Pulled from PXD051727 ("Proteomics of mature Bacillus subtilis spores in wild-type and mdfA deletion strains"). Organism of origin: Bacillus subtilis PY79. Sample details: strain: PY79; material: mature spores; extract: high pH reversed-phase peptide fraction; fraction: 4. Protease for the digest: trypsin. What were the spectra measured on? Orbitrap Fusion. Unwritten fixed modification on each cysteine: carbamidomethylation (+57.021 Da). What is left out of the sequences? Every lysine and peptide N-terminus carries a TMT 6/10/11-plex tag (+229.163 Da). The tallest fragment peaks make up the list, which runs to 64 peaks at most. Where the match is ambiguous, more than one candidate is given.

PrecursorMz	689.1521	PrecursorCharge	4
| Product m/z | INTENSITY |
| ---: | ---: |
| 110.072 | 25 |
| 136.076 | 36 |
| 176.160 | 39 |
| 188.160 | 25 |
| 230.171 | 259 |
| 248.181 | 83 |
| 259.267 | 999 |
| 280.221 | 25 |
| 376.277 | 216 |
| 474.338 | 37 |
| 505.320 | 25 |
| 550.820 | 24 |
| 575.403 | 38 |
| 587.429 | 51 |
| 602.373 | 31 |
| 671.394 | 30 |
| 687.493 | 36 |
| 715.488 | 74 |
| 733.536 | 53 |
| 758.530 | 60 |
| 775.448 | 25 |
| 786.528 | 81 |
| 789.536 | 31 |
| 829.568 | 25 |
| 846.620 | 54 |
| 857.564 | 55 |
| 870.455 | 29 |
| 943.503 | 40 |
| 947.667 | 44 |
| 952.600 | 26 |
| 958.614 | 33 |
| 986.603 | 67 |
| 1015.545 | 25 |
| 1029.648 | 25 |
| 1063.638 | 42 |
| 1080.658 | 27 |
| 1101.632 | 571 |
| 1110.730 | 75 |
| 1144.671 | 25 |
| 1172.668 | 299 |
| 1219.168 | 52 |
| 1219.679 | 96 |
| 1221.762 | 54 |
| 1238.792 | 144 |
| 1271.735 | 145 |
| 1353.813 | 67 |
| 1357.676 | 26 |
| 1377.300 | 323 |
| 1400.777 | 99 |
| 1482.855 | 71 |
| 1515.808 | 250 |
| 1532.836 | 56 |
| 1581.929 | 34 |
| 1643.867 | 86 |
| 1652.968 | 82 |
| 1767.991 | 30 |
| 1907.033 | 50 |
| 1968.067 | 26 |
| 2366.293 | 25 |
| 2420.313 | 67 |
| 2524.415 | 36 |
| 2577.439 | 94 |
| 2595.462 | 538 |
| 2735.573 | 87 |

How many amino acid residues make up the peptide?
16 residues in total.

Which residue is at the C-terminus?
Lysine, written K.

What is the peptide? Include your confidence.
KQAAEDAVEDQYTLKK
P(correct): 99%
Close rivals: -

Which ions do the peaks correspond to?
376.277 y(1) | 733.536 y(2) | 846.620 y(3) | 947.667 y(4) | 474.338 y(4)^2 | 1110.730 y(5) | 1238.792 y(6) | 1353.813 y(7) | 1482.855 y(8) | 1581.929 y(9) | 1652.968 y(10) | 1767.991 y(11) | 1968.067 y(13) | 587.429 b(1) | 715.488 b(2) | 786.528 b(3) | 857.564 b(4) | 986.603 b(5) | 1101.632 b(6) | 1172.668 b(7) | 1271.735 b(8) | 1400.777 b(9) | 1515.808 b(10) | 1643.867 b(11) | 1221.762 y(6)-17 | 687.493 a(2) | 758.530 a(3) | 829.568 a(4) | 958.614 a(5) | 1144.671 a(7) | 1377.300 precursor^2 | 136.076 Imm-Y | 230.171 tag ion

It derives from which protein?
Cyclic-di-AMP phosphodiesterase PgpH (pgpH, P46344), residues 77 to 92.

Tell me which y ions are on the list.
y1, y2, y3, y4, y5, y6, y7, y8, y9, y10, y11 and y13.